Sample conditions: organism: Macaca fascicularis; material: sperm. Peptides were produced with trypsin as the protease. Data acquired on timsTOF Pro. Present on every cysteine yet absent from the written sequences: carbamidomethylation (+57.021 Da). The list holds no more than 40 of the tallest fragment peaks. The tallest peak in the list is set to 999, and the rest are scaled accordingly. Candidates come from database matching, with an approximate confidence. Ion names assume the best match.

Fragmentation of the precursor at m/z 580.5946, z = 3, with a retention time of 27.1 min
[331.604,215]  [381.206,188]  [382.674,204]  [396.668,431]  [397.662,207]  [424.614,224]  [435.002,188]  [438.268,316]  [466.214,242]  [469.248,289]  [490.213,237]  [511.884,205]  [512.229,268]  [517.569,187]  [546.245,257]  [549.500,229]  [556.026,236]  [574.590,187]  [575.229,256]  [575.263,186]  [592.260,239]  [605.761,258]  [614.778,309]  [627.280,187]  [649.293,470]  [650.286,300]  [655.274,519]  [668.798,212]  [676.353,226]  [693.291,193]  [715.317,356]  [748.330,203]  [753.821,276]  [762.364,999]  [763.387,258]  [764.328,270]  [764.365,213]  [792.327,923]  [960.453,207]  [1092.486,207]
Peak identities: 512.229 y4, 649.293 y5, 762.364 y6, 655.274 b6, 792.327 b7, 396.668 b7 2+, 546.245 b9 2+, 614.778 b10 2+, 753.821 b12 2+, 466.214 y7-NH3 2+, 605.761 b10-H2O 2+, 627.280 a6, 574.590 p-H2O 3+
Candidate: GDRPDNHWLHYDSK
Chance of being right: 90%
PTMs: none | Molecular formula: C76H106N24O24 | Monoisotopic mass: 1738.7812 Da | Matched intensity: 46% | Bonds covered: 6 of 13 | Observed mass: 1738.762 Da | Order taken from the database: G1-N6, Y11-D12, S13-K14